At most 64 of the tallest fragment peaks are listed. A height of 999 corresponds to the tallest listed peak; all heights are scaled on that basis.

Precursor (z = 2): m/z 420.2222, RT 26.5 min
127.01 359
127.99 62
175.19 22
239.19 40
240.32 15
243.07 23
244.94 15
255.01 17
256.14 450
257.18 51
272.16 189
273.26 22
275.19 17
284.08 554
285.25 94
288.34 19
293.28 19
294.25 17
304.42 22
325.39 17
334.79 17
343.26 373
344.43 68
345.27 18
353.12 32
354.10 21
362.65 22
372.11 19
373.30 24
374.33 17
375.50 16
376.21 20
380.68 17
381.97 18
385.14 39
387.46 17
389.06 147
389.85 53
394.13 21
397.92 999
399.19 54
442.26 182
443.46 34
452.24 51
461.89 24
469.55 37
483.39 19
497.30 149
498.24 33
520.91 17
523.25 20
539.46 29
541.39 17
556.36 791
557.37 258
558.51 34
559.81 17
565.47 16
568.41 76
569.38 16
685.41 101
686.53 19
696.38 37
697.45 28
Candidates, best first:
- [+57.0215]-PENVAPR (75%)
Measured neutral mass: 838.430 Da
What each peak is:
175.19 y1 +R
272.16 y2 +P
343.26 y3 +A
442.26 y4 +V
556.36 y5 +N
685.41 y6 +E
284.08 b2 +[+57.0215]-PE
497.30 b4 +NV
568.41 b5 +A
127.01 a1
256.14 a2
443.46 y4 iso1
498.24 b4 iso1
557.37 y5 iso1
569.38 b5 iso1
686.53 y6 iso1

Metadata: Taxonomy: Homo sapiens. The sample: strain: 38HK (HPV38 E6/E7-transformed keratinocytes); material: nuclear protein extract; extract: tandem affinity purification (IgG then calmodulin). Peptides were produced with trypsin as the protease. Mass spectrometer: LTQ Orbitrap Elite. Fragmentation method: CID. Fragments were measured at unit resolution, so match them within 0.5 m/z.